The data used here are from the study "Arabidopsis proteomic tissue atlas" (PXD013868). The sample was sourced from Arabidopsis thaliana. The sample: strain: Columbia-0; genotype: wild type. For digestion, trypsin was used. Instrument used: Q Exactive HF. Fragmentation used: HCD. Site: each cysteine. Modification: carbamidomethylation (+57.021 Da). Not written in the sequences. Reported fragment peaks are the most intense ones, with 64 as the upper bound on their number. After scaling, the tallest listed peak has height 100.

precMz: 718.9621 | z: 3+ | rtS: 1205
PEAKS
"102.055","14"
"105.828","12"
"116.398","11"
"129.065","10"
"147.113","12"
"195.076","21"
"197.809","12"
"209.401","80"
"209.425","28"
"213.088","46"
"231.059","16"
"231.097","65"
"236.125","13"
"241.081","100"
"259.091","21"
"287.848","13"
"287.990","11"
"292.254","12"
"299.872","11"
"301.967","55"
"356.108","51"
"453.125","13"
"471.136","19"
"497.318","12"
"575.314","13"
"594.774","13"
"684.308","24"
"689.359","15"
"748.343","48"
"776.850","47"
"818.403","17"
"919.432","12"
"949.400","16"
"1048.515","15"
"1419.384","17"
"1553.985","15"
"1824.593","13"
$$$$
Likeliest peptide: EEDDNGGAATM[Oxidation]ETENGDQKK (good, 90%)
Modifications: oxidation on M11; Chemical formula: C82H131N25O41S; Explained intensity: 51%; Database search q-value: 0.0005; Measured neutral mass: 2153.864 Da; Order not shown by the fragments: D3-N5, G7-A8, A9-T13, G16-K19
What each peak is:
m/z 102.055: a1
m/z 129.065: int GA
m/z 147.113: y1
m/z 231.059: int DD
m/z 231.097: a2
m/z 241.081: b2-H2O
m/z 259.091: b2
m/z 356.108: b3-H2O
m/z 471.136: b4-H2O
m/z 575.314: y5
m/z 684.308: y12^2
m/z 689.359: y6
m/z 748.343: y14^2
m/z 776.850: y15^2
m/z 818.403: y7